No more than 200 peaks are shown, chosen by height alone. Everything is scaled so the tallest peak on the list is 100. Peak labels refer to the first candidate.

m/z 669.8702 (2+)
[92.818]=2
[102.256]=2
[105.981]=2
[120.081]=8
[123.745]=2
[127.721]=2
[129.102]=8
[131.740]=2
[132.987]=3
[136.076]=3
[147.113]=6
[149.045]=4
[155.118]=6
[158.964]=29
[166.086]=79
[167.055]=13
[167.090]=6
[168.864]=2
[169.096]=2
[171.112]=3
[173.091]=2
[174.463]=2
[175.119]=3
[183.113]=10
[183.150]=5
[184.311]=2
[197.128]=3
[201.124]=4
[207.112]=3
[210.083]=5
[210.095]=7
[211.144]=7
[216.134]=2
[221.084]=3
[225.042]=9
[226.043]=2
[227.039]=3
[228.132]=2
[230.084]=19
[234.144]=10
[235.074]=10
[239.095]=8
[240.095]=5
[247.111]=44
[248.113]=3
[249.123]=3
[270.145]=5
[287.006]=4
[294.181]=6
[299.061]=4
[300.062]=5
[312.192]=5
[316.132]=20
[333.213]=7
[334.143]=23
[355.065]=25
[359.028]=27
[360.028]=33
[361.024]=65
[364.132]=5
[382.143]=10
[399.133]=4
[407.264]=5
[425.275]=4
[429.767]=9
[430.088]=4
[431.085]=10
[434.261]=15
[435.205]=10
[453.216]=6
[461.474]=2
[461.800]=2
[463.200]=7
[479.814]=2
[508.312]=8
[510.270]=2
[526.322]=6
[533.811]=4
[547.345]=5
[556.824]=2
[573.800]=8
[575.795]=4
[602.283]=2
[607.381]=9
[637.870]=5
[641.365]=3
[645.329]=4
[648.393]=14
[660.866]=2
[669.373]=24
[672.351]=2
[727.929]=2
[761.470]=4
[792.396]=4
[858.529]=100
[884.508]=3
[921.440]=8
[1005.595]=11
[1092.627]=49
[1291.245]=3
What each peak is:
- y1, 147.113
- y2, 234.144
- y3, 333.213
- y4, 434.261
- y5, 547.345
- y6, 648.393
- y7, 761.470
- y8, 858.529
- y8++, 429.767
- y9, 1005.595
- y10, 1092.627
- b2, 247.111
- b3, 334.143
- b7, 792.396
- y1-H2O, 129.102
- y2-H2O, 216.134
- b2-CH4SO, 183.113
- b3-CH4SO, 270.145
- b3-H2O, 316.132
- b4-H2O, 463.200
- prec-CH4SO++, 637.870
- prec-H2O++, 660.866
- PIT-H2O internal, 294.181
- PIT internal, 312.192
- M(ox)SF-H2O internal, 364.132
- M(ox)SF internal, 382.143
- PITI internal, 425.275
- PITIT internal, 526.322
- Imm-F, 120.081
- b2 isotope, 248.113
Best hit: VM(ox)SFPITITVSK
Confidence: secure
Precursor mass error: -0.5 ppm
Matched intensity: 42%
Cleavages seen: 10 of 11
Residues whose order the peaks leave open: V1-M2

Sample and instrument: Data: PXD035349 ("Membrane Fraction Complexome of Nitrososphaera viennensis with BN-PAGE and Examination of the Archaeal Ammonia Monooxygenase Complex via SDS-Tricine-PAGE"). Species of origin: Nitrososphaera viennensis EN76. Recorded for this sample: strain: EN76; material: membrane fraction; medium: freshwater medium with ammonium chloride and pyruvate; setting: continuous bioreactor culture; extract: n-dodecyl-beta-D-maltoside solubilised membrane proteins, gel bands. The proteins had been digested by trypsin. Tandem mass spectra were obtained on Q Exactive HF. The software merged each recognised isotope cluster into one peak at charge 1.